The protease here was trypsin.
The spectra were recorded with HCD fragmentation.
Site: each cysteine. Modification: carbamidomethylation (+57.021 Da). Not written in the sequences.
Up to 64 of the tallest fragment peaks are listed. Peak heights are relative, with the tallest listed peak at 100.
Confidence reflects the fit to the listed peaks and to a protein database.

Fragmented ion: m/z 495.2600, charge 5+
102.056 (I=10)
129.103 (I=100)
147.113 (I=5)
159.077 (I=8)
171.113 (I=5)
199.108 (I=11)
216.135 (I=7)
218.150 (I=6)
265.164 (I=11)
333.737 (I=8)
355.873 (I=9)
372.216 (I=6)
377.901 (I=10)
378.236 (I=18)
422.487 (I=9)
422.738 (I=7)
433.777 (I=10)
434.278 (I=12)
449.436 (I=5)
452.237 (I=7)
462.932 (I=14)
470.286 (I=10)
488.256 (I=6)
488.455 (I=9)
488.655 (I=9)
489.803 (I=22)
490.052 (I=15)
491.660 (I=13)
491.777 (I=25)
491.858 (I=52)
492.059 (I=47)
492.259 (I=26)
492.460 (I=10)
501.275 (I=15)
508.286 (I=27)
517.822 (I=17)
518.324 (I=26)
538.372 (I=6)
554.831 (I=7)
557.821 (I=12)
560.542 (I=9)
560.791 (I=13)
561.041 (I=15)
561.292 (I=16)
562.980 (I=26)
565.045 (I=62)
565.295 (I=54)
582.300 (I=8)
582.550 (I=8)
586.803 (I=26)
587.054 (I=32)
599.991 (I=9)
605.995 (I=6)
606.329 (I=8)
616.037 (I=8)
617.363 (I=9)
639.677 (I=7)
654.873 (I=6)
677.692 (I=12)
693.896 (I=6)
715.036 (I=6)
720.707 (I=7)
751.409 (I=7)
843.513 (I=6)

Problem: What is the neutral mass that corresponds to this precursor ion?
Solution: 2471.264 Da = 5 × (m/z − 1.00728).

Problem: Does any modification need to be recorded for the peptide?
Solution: The answer is no.

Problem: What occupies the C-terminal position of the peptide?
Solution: R, that is, arginine.

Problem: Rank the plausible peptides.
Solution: KSPENTEGKDGSKVTKQEPTRR 0.99

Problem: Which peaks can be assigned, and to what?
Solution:
mz,ion
265.164,y4++
508.286,y8++
557.821,y9++
372.216,y9+++
693.896,y12++
462.932,y12+++
751.409,y13++
501.275,y13+++
562.980,y15+++
605.995,y16+++
639.677,y17+++
677.692,y18+++
720.707,y19+++
452.237,y20^5
216.135,b2
199.108,b2-NH3
491.660,p-H2O^5
491.858,p-NH3^5
102.056,E immonium
492.059,p-NH3^5 13C
492.259,p-NH3^5 13C2
492.460,p-NH3^5 13C3
606.329,y16+++ 13C